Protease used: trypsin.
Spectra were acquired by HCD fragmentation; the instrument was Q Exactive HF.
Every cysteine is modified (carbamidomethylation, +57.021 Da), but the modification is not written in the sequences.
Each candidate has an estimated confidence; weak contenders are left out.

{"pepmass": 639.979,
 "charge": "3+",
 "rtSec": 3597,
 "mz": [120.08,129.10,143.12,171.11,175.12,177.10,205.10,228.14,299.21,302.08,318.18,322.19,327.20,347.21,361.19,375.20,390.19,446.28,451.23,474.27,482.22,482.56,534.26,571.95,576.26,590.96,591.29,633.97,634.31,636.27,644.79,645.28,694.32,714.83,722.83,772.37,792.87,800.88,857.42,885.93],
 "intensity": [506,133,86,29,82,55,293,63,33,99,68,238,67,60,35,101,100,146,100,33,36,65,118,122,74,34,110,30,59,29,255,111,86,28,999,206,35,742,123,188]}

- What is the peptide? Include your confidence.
  FGLGVGVHNEEGRDEFR
Conf.: 0.99

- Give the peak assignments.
  120.08 immonium F, 143.12 internal-GL-CO, 171.11 internal-GL, 175.12 y1, 177.10 a2, 205.10 b2, 228.14 internal-GLG, 318.18 b3, 322.19 y2, 327.20 internal-GLGV, 347.21 a4, 375.20 b4, 390.19 y6++, 446.28 a5, 451.23 y3, 474.27 b5, 534.26 y14+++, 571.95 y15+++, 576.26 y9++, 590.96 y16+++, 633.97 prec-H2O+++, 634.31 prec-NH3+++, 644.79 y10++, 694.32 y11++, 722.83 y12++, 772.37 y13++, 800.88 y14++, 857.42 y15++, 885.93 y16++